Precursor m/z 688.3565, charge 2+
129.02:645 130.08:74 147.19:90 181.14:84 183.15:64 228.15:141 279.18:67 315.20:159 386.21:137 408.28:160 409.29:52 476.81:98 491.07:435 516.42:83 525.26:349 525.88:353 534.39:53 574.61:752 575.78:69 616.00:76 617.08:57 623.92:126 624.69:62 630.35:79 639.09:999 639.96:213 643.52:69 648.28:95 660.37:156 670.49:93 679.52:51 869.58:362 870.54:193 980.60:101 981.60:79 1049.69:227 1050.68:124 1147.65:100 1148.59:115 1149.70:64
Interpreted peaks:
y1-H2O: 129.02
y1: 147.19
b2: 228.15
y3: 315.20
y4: 386.21
b4-H3PO4: 408.28
b4-H3PO4 13C: 409.29
y9-H3PO4++: 476.81
y10-H3PO4++: 525.26
y9++: 525.88
y10++: 574.61
y11++: 623.92
p-H3PO4++: 639.09
y6: 643.52
y8: 869.58
y8 13C: 870.54
y10-H3PO4: 1049.69
y10: 1147.65
y11-H3PO4: 1148.59
y11-H3PO4 13C: 1149.70
Possible sequences: {"KVPT[Phospho]PEKEAPAK with an M+1 precursor": "90%"}
Formula: C58H100N15O21P | Explained intensity: 71% | Measured neutral mass: 1374.698 Da (M+1 peak)

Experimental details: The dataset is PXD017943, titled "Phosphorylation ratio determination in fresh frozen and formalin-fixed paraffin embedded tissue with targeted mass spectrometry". Sample origin: Homo sapiens. Recorded for this sample: material: fresh frozen brain tissue; clinical group: normal brain. MS used: Orbitrap Fusion Lumos. Expect fragment mass errors of up to 0.5 m/z.